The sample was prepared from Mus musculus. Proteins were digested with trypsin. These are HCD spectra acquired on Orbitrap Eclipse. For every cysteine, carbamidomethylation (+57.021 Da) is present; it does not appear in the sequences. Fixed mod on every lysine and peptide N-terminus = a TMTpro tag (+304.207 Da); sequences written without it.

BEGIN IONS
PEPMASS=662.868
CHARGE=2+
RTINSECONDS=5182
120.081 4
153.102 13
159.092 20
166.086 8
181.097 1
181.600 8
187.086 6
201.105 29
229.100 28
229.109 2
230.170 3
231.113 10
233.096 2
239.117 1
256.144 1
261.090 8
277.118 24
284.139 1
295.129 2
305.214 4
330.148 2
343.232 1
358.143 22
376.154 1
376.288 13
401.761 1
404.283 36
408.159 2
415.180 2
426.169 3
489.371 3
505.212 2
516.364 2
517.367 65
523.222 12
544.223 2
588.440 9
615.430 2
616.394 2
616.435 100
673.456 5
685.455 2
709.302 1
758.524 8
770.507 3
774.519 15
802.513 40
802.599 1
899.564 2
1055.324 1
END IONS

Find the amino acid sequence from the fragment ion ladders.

Precursor m/z 662.868 at 2+ works out to 1323.721 Da neutral mass.

The y series is read from the C-terminus and starts from water plus a proton (19.018):
y1 166.086: +147.068 = F
y2 295.129: +129.043 = E
y3 426.169: +131.040 = M
y4 523.222: +97.053 = P
y5 709.302: +186.080 = W
Taking the last y ion from MH+ leaves 615.43 = a gap, left open

Beginning at a proton (1.007), read the b ions from the N-terminus:
b1 404.283: +403.276 = V with the terminal +304.21
b2 517.367: +113.084 = L/I
b3 616.435: +99.068 = V
b4 802.513: +186.078 = W
b5 899.564: +97.051 = P
The last b ion falls 407.15 short of MH+ minus water, which corresponds to a gap, left open

The peptide in the match is VLVWPMEF, at 1323.722 Da by calculation. Caveat: nothing in these steps tells L from I.

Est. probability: 99%
Fragment assignments: 616.435 = b3, 517.367 = b2, 802.513 = b4, 404.283 = b1, 201.105 = internal-PM-CO, 229.100 = internal-PM, 277.118 = y2-H2O, 358.143 = internal-PME, 159.092 = imm. W, 774.519 = a4, 376.288 = a1, 523.222 = y4, 588.440 = a3, 166.086 = y1, 261.090 = internal-ME, 305.214 = whole tag, 120.081 = imm. F, 489.371 = a2, 426.169 = y3, 295.129 = y2, 544.223 = internal-WPME, 233.096 = internal-ME-CO, 899.564 = b5, 505.212 = y4-H2O, 408.159 = y3-H2O, 415.180 = internal-WPM, 256.144 = internal-WP-CO, 709.302 = y5, 284.139 = internal-WP